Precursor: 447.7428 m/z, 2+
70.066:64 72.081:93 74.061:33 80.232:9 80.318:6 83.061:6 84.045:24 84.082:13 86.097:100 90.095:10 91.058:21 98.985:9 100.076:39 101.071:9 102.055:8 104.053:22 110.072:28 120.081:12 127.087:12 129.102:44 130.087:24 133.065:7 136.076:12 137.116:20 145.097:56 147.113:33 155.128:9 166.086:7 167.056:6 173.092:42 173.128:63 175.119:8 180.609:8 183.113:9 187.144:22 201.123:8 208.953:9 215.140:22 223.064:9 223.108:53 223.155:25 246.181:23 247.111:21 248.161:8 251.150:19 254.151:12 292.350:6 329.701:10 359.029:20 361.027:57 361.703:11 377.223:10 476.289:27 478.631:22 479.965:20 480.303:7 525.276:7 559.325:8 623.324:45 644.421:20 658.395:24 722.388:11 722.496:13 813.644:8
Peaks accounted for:
147.11 → y1
246.18 → y2
377.22 → y3
476.29 → y4
623.32 → y5
722.39 → y6
361.70 → y6 2+
173.09 → b2
129.10 → y1-H2O
130.09 → y1-NH3
559.33 → y5-CH4SO
658.40 → y6-CH4SO
329.70 → y6-CH4SO 2+
254.15 → b3-H2O
145.10 → a2
72.08 → Imm-V
74.06 → Imm-T
84.08 → Imm-K-NH3
104.05 → Imm-M
Candidates, best first: {"ATVM(+15.99)VMVK": "99%"}
Modifications: oxidation on M4 | Chemical formula: C38H71N9O11S2 | Theoretical neutral mass: 893.4714 Da | Mass error: -0.4 ppm | Bond coverage: 6 of 7 | Protein: Renin receptor (ATP6AP2, O75787) | Measured neutral mass: 893.471 Da | Order not fixed by the main ion series: A1-T2

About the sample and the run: The sample originates from Homo sapiens. Sample conditions: strain: U2OS; material: cells; method: SILAC labelling, Q Exactive. The digestion used trypsin. Tandem mass spectra were obtained by HCD.